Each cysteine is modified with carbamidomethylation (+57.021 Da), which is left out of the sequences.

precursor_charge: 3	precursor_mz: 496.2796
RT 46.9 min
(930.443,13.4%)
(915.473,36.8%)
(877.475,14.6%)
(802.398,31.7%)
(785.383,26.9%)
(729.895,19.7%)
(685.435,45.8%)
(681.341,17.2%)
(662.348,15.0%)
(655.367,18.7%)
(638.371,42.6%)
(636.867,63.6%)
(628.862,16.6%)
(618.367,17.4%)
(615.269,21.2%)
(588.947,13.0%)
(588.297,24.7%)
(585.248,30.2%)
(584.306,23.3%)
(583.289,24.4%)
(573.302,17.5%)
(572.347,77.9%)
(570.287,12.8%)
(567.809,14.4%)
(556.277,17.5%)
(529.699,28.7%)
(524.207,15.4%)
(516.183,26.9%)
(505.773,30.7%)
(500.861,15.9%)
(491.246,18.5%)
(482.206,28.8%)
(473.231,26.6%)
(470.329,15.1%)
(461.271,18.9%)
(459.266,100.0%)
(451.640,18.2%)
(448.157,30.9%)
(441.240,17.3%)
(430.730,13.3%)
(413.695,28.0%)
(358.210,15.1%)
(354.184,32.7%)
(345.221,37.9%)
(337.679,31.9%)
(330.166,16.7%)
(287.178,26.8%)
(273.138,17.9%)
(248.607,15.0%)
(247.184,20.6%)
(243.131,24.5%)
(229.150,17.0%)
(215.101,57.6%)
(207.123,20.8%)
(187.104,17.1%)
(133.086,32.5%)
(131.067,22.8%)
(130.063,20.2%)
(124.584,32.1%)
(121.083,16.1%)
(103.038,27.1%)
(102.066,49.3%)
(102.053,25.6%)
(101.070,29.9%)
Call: VDPLFTELLNGIR, 0.90
Mods: none
Elemental formula: C68H111N17O20
Precursor error: -1.4 ppm
Matched intensity: 33%
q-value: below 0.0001
Protein: Stalled ribosome sensor GCN1 (GCN1, Q92616)
Position in protein: 2381-2393
Taxon: Homo sapiens
Measured neutral mass: 1485.817 Da
Fragment annotation: y4 (459.266); y5 (572.347); y11^2 (636.867); b2 (215.101); y6 (685.435); y3 (345.221); b8 (915.473); b7 (802.398); imm E (102.053); PLFTE internal (588.297); LFTE internal (491.246); a2 (187.104); PLF internal (358.210)

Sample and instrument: Species: Homo sapiens. Conditions of this sample: strain: HepaRG; material: differentiated HepaRG cells. enzyme=trypsin. The spectra were recorded on 6550 iFunnel Q-TOF LC/MS.